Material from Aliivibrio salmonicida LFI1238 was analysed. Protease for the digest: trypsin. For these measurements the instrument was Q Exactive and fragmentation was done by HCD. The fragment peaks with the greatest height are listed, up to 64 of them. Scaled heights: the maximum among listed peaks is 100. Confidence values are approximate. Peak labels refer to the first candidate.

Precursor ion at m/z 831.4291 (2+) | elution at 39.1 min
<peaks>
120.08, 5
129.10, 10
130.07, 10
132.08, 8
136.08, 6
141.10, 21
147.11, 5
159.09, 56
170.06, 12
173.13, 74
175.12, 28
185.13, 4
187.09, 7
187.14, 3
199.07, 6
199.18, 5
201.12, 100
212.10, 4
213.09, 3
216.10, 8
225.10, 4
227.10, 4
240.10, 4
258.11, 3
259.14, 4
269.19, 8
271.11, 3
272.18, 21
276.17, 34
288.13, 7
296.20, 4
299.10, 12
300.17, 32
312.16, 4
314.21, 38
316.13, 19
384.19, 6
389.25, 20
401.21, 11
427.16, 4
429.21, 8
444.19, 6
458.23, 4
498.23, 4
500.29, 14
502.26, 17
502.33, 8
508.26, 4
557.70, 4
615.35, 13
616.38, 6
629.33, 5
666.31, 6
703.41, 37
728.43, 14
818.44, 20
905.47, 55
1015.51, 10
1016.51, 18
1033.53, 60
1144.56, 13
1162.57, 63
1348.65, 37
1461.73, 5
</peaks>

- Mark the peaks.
  159.09  imm(W)
173.13  a2
175.12  y1
201.12  b2
240.10  internal EQ-H2O
258.11  internal EQ
259.14  y2-NH3
272.18  internal IW-CO
276.17  y2
288.13  internal WE-CO
296.20  b3-H2O
300.17  internal IW
314.21  b3
316.13  internal WE
389.25  y3
429.21  internal IWE
444.19  internal WEQ
500.29  b4
502.33  y4
508.26  y9-H2O++
616.38  y5
629.33  b5
666.31  y11-NH3++
703.41  y6
818.44  y7
905.47  y8
1015.51  y9-H2O
1016.51  y9-NH3
1033.53  y9
1144.56  y10-H2O
1162.57  y10
1348.65  y11
1461.73  y12

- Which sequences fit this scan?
  SIIWEQSDSNLITR
Confidence: almost certain, 99%
Runners-up: none